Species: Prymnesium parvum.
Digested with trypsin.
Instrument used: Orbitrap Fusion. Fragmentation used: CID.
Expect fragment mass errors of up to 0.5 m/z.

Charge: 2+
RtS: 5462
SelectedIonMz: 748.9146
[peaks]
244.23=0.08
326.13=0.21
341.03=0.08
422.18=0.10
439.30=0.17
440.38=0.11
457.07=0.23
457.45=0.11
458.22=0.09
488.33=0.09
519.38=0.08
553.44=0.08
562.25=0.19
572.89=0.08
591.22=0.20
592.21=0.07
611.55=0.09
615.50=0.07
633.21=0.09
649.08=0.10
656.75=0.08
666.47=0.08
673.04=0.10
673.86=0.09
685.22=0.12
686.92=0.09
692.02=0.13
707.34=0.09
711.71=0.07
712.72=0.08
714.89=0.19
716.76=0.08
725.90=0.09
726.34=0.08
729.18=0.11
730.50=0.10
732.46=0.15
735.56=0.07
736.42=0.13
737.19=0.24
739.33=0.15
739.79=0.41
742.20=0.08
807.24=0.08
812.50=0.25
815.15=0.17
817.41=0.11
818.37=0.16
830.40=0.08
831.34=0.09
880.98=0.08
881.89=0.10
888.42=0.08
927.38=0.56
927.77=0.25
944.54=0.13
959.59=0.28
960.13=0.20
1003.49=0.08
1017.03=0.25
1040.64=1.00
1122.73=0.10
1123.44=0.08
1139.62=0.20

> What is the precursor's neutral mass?
From (m/z − 1.00728) × 2 we get 1495.815 Da.

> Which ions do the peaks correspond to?
488.33 = y4 | 812.50 = y7 +PVQ | 927.38 = y8 +D | 1040.64 = y9 +I | 1139.62 = y10 +V | 244.23 = b3 +SVG | 457.07 = b5 +NV | 685.22 = b7 +ID | 1122.73 = b11 | 341.03 = b4-17 | 439.30 = b5-18 | 739.79 = precursor-18(2+)

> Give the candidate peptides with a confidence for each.
SVGNVIDPVQLVEK (prob. 99%)

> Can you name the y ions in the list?
y4, y7, y8, y9 and y10.

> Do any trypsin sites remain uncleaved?
Count: 0.

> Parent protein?
methionine--tRNA ligase (AB1Y20_017684, A0AB34JMC9), residues 368 to 381.